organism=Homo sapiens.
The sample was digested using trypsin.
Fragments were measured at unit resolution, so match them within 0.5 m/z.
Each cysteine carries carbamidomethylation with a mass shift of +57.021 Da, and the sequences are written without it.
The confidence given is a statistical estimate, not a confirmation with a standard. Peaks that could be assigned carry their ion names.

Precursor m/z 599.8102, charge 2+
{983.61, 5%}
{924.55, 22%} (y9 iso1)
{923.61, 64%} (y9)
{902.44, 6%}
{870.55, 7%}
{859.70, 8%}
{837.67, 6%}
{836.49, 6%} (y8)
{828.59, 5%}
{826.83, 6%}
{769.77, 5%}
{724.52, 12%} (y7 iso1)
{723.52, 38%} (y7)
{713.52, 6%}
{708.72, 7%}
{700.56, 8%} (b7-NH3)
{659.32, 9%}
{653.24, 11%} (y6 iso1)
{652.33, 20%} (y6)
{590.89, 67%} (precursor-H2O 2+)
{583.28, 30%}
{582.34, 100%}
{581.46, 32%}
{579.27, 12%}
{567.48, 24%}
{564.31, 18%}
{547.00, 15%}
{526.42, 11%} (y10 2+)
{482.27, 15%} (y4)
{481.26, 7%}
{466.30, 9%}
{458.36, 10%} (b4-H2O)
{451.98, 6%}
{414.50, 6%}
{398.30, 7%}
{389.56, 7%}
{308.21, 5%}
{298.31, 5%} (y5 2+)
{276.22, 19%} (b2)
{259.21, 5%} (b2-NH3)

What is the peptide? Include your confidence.
FQSIAGLSTM[+15.9949]K (0.99)